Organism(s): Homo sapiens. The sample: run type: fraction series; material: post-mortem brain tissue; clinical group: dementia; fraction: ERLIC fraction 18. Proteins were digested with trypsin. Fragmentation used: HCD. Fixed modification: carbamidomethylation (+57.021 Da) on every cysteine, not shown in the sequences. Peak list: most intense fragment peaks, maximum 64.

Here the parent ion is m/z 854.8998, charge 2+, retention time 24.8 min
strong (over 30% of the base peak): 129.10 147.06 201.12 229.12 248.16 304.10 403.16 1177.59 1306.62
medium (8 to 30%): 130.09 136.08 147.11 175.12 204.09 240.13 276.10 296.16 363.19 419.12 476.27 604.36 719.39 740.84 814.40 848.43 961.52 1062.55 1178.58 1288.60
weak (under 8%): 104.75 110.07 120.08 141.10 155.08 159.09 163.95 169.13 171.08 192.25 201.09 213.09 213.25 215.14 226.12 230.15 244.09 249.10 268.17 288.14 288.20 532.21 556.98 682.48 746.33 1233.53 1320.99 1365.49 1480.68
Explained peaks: 129.10 is y(1)-H2O, 130.09 is y(1)-NH3, 147.11 is y(1), 230.15 is y(2)-H2O, 248.16 is y(2), 363.19 is y(3), 403.16 is b(3), 476.27 is y(4), 532.21 is b(4), 604.36 is y(5), 719.39 is y(6), 848.43 is y(7), 961.52 is y(8), 1062.55 is y(9), 1177.59 is y(10), 1233.53 is b(10), 1306.62 is y(11)
Hits: {"[Carbamyl]-DIMEDTIEDKLDTK": "99%"}
Mass error: -1.3 ppm
Cleavages seen: 11 of 13
Protein match: Syntaxin-binding protein 1 (STXBP1, P61764)
Position in protein: 484-497
Measured neutral mass: 1707.785 Da
Residues the ladder does not order: D1-M3